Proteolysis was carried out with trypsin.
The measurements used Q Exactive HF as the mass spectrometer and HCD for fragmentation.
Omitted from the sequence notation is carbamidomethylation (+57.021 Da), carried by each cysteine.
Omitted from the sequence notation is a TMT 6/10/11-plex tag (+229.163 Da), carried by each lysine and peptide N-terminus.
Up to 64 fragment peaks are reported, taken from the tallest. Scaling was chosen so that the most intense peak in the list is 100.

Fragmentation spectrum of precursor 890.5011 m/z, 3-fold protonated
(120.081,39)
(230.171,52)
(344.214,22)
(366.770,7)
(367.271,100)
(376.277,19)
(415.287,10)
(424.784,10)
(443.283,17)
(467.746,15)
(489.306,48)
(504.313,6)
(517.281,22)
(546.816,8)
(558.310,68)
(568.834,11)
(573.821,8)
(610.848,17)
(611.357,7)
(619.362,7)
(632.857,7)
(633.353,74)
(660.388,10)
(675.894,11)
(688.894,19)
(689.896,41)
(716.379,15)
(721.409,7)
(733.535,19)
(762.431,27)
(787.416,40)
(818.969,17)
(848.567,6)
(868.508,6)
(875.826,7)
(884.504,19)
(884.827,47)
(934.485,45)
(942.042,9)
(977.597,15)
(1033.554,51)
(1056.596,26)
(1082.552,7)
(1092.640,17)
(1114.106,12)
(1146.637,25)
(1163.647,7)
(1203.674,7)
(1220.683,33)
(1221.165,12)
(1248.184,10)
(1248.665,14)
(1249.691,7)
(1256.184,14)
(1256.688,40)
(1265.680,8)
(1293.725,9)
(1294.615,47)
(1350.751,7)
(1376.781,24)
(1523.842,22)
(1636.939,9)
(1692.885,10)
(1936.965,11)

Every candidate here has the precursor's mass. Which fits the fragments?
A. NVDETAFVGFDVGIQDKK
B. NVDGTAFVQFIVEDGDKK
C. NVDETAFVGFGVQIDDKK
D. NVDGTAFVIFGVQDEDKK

Best fit: D
Matches (b and y ions) = 12 for A, 20 for B, 12 for C and 33 for D.

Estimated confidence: secure
What each peak is: {"376.277": "y1 +K", "733.535": "y2 +K", "367.271": "y2^2+", "848.567": "y3 +D", "424.784": "y3^2+", "977.597": "y4 +E", "489.306": "y4^2+", "1092.640": "y5 +D", "546.816": "y5^2+", "1220.683": "y6 +Q", "610.848": "y6^2+", "660.388": "y7^2+ +V", "1376.781": "y8 +G", "688.894": "y8^2+", "1523.842": "y9 +F", "762.431": "y9^2+", "1636.939": "y10 +I", "818.969": "y10^2+", "868.508": "y11^2+ +V", "942.042": "y12^2+ +F", "1056.596": "y15^2+ +GTA", "1114.106": "y16^2+ +D", "1163.647": "y17^2+ +V", "344.214": "b1 +N", "443.283": "b2 +V", "558.310": "b3 +D", "716.379": "b5 +GT", "787.416": "b6 +A", "934.485": "b7 +F", "1033.554": "b8 +V", "1146.637": "b9 +I", "1692.885": "b14", "1936.965": "b16 +ED", "1203.674": "y6-NH3", "415.287": "a2", "884.504": "precursor-H2O^3+", "884.827": "precursor-NH3^3+", "120.081": "imm. F", "230.171": "cleaved tag"}